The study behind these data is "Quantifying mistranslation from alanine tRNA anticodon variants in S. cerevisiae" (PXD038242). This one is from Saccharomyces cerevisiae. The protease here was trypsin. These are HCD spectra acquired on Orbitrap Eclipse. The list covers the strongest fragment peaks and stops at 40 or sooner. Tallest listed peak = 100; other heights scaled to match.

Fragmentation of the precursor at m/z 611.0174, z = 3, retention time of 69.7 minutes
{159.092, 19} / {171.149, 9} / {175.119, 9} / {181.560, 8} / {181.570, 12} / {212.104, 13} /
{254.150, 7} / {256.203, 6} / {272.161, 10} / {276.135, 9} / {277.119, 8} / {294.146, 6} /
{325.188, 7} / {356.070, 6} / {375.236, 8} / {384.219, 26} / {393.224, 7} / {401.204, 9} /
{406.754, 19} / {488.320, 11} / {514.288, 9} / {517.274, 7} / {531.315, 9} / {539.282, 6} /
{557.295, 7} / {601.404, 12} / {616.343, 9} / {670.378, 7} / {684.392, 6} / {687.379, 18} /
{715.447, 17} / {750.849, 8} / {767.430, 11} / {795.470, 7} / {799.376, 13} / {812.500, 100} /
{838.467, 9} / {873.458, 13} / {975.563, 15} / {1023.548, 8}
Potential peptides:
1) TK(+42.01)ELK(+42.01)TAYPNLLISR - 85%
Mods: acetylation on K2 and acetylation on K5 | Cleavages seen: 12 of 14 | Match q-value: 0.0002 | Stretches of unproven order: T1-K2, I13-S14
Peaks accounted for:
{159.092, 19} <?> / {171.149, 9} <?> / {175.119, 9} <y1+> / {181.560, 8} <?> / {181.570, 12} <?> / {212.104, 13} <internal PN> /
{254.150, 7} <b2-H2O+> / {256.203, 6} <?> / {272.161, 10} <b2+> / {276.135, 9} <?> / {277.119, 8} <?> / {294.146, 6} <?> /
{325.188, 7} <internal PNL> / {356.070, 6} <?> / {375.236, 8} <y3+> / {384.219, 26} <b6-H2O++> / {393.224, 7} <b6++> / {401.204, 9} <b3+> /
{406.754, 19} <y7++> / {488.320, 11} <y4+> / {514.288, 9} <b4+> / {517.274, 7} <?> / {531.315, 9} <?> / {539.282, 6} <?> /
{557.295, 7} <?> / {601.404, 12} <y5+> / {616.343, 9} <?> / {670.378, 7} <?> / {684.392, 6} <b5+> / {687.379, 18} <?> /
{715.447, 17} <y6+> / {750.849, 8} <?> / {767.430, 11} <b6-H2O+> / {795.470, 7} <y7-NH3+> / {799.376, 13} <?> / {812.500, 100} <y7+> /
{838.467, 9} <b7-H2O+> / {873.458, 13} <?> / {975.563, 15} <y8+> / {1023.548, 8} <?>